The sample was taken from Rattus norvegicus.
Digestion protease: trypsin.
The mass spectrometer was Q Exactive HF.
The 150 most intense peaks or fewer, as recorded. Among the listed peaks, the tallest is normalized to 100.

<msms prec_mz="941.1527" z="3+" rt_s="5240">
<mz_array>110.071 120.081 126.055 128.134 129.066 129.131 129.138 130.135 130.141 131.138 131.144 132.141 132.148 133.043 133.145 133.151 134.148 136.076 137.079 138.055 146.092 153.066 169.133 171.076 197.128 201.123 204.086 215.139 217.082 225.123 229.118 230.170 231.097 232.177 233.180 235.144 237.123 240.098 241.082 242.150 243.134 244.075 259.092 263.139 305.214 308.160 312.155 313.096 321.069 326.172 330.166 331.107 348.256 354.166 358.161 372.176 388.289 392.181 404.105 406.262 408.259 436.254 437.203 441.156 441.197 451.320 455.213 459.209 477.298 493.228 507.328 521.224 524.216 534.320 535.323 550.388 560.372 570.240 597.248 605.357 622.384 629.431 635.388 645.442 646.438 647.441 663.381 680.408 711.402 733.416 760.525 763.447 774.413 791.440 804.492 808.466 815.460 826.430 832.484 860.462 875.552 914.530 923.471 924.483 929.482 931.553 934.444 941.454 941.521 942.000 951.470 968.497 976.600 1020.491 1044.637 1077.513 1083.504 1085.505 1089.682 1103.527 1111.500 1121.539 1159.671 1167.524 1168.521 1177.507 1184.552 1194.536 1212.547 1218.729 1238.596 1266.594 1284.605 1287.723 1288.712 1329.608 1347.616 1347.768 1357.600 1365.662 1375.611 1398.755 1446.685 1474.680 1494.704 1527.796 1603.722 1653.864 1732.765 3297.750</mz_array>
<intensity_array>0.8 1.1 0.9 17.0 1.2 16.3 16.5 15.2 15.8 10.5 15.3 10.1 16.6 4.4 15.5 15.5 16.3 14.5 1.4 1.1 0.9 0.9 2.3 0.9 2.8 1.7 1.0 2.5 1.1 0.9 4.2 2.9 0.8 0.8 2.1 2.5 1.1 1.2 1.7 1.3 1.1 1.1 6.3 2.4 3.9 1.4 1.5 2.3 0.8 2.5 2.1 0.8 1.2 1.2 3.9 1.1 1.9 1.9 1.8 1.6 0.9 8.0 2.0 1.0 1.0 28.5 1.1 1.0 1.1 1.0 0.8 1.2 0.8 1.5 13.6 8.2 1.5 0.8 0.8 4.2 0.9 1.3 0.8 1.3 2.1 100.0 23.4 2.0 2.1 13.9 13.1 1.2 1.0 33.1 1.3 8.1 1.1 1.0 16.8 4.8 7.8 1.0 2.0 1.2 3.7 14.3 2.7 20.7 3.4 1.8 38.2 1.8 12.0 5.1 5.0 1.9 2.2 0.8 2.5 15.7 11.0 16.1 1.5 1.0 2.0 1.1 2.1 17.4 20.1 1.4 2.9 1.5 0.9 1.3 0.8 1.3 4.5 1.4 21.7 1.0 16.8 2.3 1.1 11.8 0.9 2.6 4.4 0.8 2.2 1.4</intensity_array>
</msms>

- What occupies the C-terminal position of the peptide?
  Lysine [K].

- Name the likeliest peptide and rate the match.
  (+304.21)-MVQQC(+57.02)C(+57.02)TYVEEITDLPVK(+304.21)
How sure: 0.99
Other candidates: nothing close

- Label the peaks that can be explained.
  647.441 -> y3, 951.470 -> b5, 791.440 -> b4, 451.320 -> y1, 663.381 -> b3, 1357.600 -> b8-H2O, 1212.547 -> b7, 1194.536 -> b7-H2O, 128.134 -> reporter, 1375.611 -> b8, 132.148 -> reporter, 129.138 -> reporter, 129.131 -> reporter, 134.148 -> reporter, 130.141 -> reporter, 133.145 -> reporter, 133.151 -> reporter, 131.144 -> reporter, 130.135 -> reporter, 136.076 -> imm(Y), 535.323 -> b2, 760.525 -> y4, 976.600 -> y6, 1474.680 -> b9, 1111.500 -> b6, 131.138 -> reporter, 132.141 -> reporter, 550.388 -> y2, 436.254 -> b1, 875.552 -> y5, 259.092 -> internal EE, 1347.616 -> a8, 133.043 -> imm(C(cam)), 1603.722 -> b10, 229.118 -> internal VE, 358.161 -> internal VEE, 305.214 -> intact tag, 197.128 -> internal PV, 934.444 -> b5-NH3, 326.172 -> internal DLP, 215.139 -> internal IT, 1089.682 -> y7, 235.144 -> internal YV-CO, 263.139 -> internal YV, 169.133 -> internal PV-CO, 1083.504 -> a6, 1732.765 -> b11, 330.166 -> internal ITD, 1184.552 -> a7, 923.471 -> a5, 392.181 -> internal YVE, 241.082 -> internal EE-H2O, 201.123 -> internal VE-CO, 312.155 -> internal ITD-H2O, 137.079 -> imm(Y) M+1, 1218.729 -> y8, 1347.768 -> y9, 629.431 -> y3-H2O, 924.483 -> a5 M+1, 763.447 -> a4, 354.166 -> internal EEI-H2O, 521.224 -> internal YVEE, 372.176 -> internal EEI, 243.134 -> internal EI, 1446.685 -> a9, 217.082 -> internal TD, 774.413 -> b4-NH3, 459.209 -> internal EITD, 493.228 -> internal TYVE, 408.259 -> a1, 225.123 -> internal EI-H2O, 231.097 -> internal EE-CO, 635.388 -> a3, 507.328 -> a2, 321.069 -> internal C(+57.02)C(+57.02), 524.216 -> internal C(+57.02)TYV